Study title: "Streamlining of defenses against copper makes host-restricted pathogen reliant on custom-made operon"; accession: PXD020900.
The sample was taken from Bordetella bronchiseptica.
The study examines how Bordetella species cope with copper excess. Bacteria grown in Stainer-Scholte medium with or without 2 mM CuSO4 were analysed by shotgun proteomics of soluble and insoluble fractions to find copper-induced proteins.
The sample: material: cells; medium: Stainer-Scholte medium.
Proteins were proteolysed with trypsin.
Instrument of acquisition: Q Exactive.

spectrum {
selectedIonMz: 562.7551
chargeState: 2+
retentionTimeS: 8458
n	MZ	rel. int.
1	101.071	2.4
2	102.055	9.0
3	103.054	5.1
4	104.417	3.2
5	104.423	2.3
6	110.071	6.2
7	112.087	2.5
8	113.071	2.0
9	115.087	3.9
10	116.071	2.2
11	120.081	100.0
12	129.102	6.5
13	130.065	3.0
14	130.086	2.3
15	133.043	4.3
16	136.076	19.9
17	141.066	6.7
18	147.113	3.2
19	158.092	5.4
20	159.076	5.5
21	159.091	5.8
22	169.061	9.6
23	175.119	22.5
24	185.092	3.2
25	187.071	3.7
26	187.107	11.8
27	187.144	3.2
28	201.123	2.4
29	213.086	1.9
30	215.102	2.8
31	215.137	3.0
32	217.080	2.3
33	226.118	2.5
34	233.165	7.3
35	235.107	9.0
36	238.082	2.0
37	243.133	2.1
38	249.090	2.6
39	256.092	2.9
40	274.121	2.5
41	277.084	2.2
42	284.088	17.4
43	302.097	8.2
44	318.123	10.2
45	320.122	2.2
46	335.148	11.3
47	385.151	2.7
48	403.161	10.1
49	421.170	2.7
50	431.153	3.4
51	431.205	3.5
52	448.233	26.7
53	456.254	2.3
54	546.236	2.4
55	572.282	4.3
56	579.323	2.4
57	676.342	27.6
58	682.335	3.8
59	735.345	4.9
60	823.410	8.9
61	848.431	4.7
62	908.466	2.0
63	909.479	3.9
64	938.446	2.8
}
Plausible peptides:
  EGDFIDLC[+57.0215]R (secure, 99%)
Precursor error: -1.0 ppm; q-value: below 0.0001; Protein's organism: Bordetella bronchiseptica; Measured neutral mass: 1123.496 Da; Order not shown by the fragments: E1-G2, I5-D6
Interpreted peaks:
- y1, 175.119
- y2, 335.148
- y3, 448.233
- y5, 676.342
- y6, 823.410
- y7, 938.446
- b2, 187.071
- b3, 302.097
- y1-NH3, 158.092
- y2-NH3, 318.123
- y3-NH3, 431.205
- y4-NH3, 546.236
- b2-H2O, 169.061
- b3-H2O, 284.088
- b4-H2O, 431.153
- a1, 102.055
- a2, 159.076
- int LC[+57.0215], 274.121
- int GDF, 320.122
- R-NH3 immonium, 112.087
- F immonium, 120.081
- C(cam) immonium, 133.043